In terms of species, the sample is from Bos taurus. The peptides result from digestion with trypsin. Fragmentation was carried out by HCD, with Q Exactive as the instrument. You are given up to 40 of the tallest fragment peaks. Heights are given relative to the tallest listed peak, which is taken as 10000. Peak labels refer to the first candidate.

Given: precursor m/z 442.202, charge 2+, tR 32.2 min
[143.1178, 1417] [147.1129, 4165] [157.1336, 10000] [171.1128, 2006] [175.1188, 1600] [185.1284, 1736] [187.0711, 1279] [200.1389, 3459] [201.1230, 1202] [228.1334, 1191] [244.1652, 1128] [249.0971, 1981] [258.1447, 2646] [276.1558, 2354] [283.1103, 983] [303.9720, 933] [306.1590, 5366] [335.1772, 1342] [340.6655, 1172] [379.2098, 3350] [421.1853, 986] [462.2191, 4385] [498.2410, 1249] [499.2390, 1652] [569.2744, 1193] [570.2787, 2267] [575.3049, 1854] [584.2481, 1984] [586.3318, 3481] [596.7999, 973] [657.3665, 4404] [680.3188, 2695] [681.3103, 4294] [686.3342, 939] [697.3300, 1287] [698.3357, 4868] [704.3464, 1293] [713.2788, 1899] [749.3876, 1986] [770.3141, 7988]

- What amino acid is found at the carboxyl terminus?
  Arginine, R.

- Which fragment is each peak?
  - 175.1188: y1
- 306.1590: y2
- 421.1853: y3
- 584.2481: y4
- 770.3141: y6
- 171.1128: b2
- 143.1178: a2

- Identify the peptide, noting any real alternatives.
  LGEYDMR (confident)
Likely co-fragmented peptide: LQHIQELGEEK/3 at m/z 441.90, with y1 147.1129, y2 276.1558, b3 379.2098, y4 462.2191, y5 575.3049, y6 704.3464, b6 749.3876